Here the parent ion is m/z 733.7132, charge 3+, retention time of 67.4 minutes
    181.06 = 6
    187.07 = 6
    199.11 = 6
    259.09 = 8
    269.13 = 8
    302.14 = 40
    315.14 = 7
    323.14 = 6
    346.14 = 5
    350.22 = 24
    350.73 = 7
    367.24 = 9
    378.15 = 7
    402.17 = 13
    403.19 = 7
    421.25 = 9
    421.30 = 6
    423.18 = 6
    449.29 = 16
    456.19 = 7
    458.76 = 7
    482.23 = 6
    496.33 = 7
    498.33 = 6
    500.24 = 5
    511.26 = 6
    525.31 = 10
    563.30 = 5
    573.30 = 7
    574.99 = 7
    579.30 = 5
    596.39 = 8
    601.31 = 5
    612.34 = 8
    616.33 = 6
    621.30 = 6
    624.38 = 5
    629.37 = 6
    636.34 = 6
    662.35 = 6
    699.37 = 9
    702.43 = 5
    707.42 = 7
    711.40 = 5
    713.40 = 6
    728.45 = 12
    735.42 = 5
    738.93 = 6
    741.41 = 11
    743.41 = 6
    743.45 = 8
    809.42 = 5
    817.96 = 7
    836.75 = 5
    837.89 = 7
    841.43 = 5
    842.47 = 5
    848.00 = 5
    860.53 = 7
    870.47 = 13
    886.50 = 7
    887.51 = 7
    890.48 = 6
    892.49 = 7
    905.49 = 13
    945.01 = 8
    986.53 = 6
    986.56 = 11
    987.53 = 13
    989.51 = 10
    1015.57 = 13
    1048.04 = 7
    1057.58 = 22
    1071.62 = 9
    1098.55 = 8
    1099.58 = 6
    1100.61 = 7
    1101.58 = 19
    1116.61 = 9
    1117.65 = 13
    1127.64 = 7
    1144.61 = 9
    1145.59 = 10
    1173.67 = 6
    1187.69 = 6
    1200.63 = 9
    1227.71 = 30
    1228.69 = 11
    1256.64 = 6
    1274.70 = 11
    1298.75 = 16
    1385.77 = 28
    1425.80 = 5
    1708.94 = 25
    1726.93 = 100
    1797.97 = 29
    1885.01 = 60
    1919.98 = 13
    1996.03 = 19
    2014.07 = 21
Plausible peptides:
#1 DAQSAPLRVYVEELKPTPEG, probability 99%
Modified residues: none
Theoretical neutral mass: 2198.1219 Da
Precursor error: -1.9 ppm
Intensity explained: 38%
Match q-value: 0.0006
Order taken from the database: D1-A2, P6-Y10, L14-K15, P18-G20
Fragment annotation: b2 = 187.07; y3 = 302.14; b3 = 315.14; internal-PLR = 367.24; b4 = 402.17; y4 = 403.19; y5-H2O = 482.23; y5 = 500.24; internal-PLRVY = 629.37; internal-PLRVYV = 728.45; y7 = 741.41; y8 = 870.47; b16-NH3++ = 890.48; b18-NH3++ = 989.51; y10 = 1098.55; b10 = 1101.58; b11 = 1200.63; y15-H2O = 1708.94; y15 = 1726.93; y16 = 1797.97; y17 = 1885.01; y18-NH3 = 1996.03

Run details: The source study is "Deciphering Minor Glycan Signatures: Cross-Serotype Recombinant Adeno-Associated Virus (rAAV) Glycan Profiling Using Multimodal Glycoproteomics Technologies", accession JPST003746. Experimental condition: organism: adeno-associated virus (recombinant vector); strain: AAV serotype 5; material: purified recombinant AAV vector preparation. Proteins were digested with Asp-N. The mass spectrometer used for acquisition was timsTOF fleX MALDI-2.